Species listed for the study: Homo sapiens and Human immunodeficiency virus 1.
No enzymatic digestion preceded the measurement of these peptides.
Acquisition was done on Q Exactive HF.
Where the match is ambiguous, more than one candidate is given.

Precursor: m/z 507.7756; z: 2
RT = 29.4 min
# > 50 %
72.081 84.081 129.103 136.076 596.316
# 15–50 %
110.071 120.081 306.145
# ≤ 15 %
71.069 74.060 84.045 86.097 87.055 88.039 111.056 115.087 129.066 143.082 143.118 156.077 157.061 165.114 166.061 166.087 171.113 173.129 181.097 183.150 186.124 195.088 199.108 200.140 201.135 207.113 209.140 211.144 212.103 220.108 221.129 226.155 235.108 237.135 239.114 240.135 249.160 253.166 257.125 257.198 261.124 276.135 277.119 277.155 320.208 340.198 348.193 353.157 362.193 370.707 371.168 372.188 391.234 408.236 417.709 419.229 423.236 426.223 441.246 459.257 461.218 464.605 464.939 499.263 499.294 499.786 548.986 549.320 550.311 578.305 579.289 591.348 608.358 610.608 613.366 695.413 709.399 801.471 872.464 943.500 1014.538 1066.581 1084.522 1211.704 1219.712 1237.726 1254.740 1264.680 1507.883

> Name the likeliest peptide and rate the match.
AAYLPKNTH (confidence 0.90)

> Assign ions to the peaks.
84.081 -> K-NH3 immonium | 136.076 -> Y immonium | 596.316 -> y5 | 306.145 -> b3 | 110.071 -> H immonium | 86.097 -> L/I immonium | 115.087 -> a2 | 709.399 -> y6 | 156.077 -> y1 | 1014.538 -> parent | 872.464 -> y7 | 441.246 -> internal PKNT | 371.168 -> y3 | 143.082 -> b2 | 348.193 -> internal AYL | 943.500 -> y8 | 578.305 -> y5-H2O | 257.125 -> y2 | 87.055 -> N immonium | 499.263 -> y4 | 340.198 -> internal PKN | 74.060 -> T immonium | 391.234 -> a4 | 370.707 -> b7-H2O++ | 579.289 -> y5-NH3 | 239.114 -> y2-H2O | 353.157 -> y3-H2O | 419.229 -> b4